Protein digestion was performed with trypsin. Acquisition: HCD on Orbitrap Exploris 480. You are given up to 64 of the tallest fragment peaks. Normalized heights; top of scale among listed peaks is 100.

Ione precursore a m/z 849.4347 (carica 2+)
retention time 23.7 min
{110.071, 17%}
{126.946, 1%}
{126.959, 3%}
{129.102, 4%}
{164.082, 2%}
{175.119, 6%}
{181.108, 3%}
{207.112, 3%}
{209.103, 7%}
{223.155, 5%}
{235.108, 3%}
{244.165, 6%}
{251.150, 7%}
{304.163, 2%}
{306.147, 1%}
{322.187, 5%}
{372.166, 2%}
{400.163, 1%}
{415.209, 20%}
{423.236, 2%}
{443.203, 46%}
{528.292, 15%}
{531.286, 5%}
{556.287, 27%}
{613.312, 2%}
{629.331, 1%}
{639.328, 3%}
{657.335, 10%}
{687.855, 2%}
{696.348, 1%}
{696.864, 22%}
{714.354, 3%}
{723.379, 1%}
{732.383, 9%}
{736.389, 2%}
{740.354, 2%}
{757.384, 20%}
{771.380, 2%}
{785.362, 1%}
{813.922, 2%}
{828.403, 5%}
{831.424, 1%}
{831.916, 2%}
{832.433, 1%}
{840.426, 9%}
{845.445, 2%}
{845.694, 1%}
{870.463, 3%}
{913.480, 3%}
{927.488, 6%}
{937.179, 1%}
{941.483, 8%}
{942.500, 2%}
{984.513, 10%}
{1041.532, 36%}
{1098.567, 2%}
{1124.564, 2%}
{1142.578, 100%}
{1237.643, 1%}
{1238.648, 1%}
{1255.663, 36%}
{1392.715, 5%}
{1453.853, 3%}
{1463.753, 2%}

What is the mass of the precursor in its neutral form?
The value is 1696.855 Da, the product of (m/z − 1.00728) and 2.

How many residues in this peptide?
16 residues in total.

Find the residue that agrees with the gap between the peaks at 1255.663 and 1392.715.
The peaks are 137.052 apart, matching histidine (H) with residue mass 137.059.

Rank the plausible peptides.
1. AYAHITGGGLPENLER | firm, 99%

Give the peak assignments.
1142.578: y11, 443.203: b4, 1041.532: y10, 1255.663: y12, 556.287: b5, 696.864: y13++, 757.384: y6, 415.209: a4, 110.071: Imm-H, 528.292: a5, 984.513: y9, 657.335: b6, 840.426: prec-H2O++, 732.383: y14++, 941.483: b10, 251.150: internal-HI, 209.103: internal-AH, 175.119: y1, 927.488: y8, 223.155: internal-HI-CO, 531.286: y4, 322.187: internal-AHI, 1392.715: y13, 828.403: b9, 235.108: b2, 181.108: internal-AH-CO, 870.463: y7, 639.328: b6-H2O, 714.354: b7, 207.112: a2, 740.354: y6-NH3, 687.855: y13-H2O++, 1124.564: y11-H2O, 771.380: b8, 813.922: y15++, 304.163: y2, 372.166: internal-YAH, 1463.753: y14, 423.236: internal-AHIT, 696.348: b7-H2O, 1238.648: y12-NH3, 723.379: y14-H2O++, 306.147: b3, 1237.643: y12-H2O

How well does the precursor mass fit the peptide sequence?
Taking 849.4339 as the calculated m/z, the error equals +0.9 ppm.

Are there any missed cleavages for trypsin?
Count: 0.

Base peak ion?
The signal at m/z 1142.578 is annotated y11: the last 11 residues (TGGGLPENLER), charge 1+.

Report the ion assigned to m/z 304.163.
The ion y2 accounts for m/z 304.163: the last 2 residues (ER), charge 1+.